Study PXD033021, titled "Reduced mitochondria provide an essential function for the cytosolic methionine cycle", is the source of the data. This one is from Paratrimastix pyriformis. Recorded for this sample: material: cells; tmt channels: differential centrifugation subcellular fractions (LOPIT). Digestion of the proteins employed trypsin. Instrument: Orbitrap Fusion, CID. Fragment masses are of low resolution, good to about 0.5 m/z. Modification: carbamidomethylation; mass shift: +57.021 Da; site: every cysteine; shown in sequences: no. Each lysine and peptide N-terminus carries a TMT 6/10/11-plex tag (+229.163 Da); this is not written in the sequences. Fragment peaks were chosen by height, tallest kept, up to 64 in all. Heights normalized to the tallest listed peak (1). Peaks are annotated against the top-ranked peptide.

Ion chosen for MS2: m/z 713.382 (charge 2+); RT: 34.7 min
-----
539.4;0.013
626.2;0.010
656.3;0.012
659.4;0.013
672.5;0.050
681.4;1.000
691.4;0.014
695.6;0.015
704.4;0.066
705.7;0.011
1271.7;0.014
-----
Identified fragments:
| m/z | ion |
|---|---|
| 539.4 | y2 +YK |
| 704.4 | precursor-H2O^2 |
Best match: TGTHNM[+15.9949]YK (highly likely)
Formula: C56[13C]8H102N14[15N]2O18S | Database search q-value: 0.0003 | Source protein: 60S ribosomal protein L18a (PAPYR_6973, A0ABQ8UL49) | Organism: Paratrimastix pyriformis | Precursor neutral mass: 1424.749 Da | Order not fixed by the main ion series: T1-M6, Y7-K8